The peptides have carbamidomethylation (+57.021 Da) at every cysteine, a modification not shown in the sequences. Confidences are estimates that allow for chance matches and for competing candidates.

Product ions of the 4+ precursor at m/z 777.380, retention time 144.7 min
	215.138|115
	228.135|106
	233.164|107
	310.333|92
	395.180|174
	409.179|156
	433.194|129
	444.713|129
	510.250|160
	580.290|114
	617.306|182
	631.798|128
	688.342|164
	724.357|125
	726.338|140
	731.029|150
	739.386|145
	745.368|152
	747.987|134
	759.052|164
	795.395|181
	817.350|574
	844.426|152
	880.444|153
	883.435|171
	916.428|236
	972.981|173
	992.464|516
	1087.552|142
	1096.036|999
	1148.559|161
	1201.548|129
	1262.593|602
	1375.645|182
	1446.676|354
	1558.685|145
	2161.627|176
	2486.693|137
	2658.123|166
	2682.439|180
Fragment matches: y9 = 1148.559 | y10 = 1262.593 | y10(2+) = 631.798 | y11(2+) = 688.342 | y14(2+) = 844.426 | y19(2+) = 1096.036 | y19(3+) = 731.029 | b5 = 510.250 | b7 = 817.350 | b7(2+) = 409.179 | b8 = 916.428 | b11 = 1201.548 | int IN = 228.135 | int PGMF = 433.194
Best candidate: MGHLACFVPGMFALQAINEDTEEEKLR - probable
Modifications: only the fixed ones
Elemental formula: C135H212N36O42S3
Cleavages seen: 8 of 26
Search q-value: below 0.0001
Residues the ladder does not order: M1-A5, C6-F7, P9-M11, F12-A13, L14-A16, E19-R27

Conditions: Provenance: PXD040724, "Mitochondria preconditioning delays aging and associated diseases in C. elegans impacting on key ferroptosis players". Origin (species): Caenorhabditis elegans. Sample conditions: material: whole worms; extract: tryptic digest of worm lysate. Digestion of the proteins employed trypsin. Analysis was carried out on Q Exactive.